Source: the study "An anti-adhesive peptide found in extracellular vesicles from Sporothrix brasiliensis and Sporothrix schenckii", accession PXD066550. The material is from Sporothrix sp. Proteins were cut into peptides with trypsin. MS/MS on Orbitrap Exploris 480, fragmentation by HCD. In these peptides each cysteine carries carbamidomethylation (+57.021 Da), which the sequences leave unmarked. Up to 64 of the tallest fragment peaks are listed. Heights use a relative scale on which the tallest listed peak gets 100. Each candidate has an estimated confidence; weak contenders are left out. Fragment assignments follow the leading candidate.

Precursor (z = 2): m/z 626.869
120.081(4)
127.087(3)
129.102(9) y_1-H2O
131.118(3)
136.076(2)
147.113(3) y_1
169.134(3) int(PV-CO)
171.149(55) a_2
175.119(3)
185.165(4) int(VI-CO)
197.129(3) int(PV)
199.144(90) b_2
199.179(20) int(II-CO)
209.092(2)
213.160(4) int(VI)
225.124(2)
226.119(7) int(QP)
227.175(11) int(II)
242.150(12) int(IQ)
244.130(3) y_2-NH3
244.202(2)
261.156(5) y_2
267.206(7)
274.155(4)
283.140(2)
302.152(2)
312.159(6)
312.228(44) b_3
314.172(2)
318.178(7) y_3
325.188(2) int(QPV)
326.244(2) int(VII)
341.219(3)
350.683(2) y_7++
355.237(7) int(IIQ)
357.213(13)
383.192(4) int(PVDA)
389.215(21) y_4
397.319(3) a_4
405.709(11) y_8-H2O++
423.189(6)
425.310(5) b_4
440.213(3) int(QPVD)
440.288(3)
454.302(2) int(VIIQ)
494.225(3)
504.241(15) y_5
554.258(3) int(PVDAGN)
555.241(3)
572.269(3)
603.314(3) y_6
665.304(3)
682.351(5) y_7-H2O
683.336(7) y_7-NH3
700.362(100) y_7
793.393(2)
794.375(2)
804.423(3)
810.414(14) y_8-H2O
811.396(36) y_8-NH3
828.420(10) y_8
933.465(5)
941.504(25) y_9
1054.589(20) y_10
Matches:
1. VVIIQPVDAGNK (high)
PTMs: none | Chemical formula: C56H97N15O17 | Monoisotopic mass: 1251.7187 Da | Bond coverage: 10 of 11 | Observed mass: 1251.723 Da | Order not shown by the fragments: none